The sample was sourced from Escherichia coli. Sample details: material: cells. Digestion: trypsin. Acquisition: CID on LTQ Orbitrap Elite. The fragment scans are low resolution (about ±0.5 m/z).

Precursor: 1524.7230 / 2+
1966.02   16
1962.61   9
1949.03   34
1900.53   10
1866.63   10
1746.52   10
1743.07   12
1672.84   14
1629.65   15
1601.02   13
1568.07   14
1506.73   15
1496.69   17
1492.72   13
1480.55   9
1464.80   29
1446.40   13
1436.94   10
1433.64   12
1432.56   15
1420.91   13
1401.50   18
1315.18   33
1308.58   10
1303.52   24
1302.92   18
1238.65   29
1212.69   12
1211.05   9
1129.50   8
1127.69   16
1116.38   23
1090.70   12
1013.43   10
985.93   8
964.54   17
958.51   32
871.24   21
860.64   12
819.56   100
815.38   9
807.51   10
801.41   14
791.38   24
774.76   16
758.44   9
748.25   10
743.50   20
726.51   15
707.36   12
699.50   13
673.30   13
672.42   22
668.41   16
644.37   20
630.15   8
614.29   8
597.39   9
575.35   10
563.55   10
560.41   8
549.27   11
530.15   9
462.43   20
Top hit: GYQLIMLPPEC(cam)SPPLDDAETTAAWMNK
Probability correct: 60%
Competing matches: EWM(ox)DRLMSWGLVDTFRHANPQTADR (15%)
Observed mass: 3047.431 Da
Interpreted peaks, assuming the first:
* 1496.69 = y26^2
* 462.43 = b4
* 575.35 = b5 +I
* 819.56 = b7 +ML
* 1302.92 = b11
* 560.41 = y4-H2O
* 801.41 = b7-H2O
* 985.93 = a9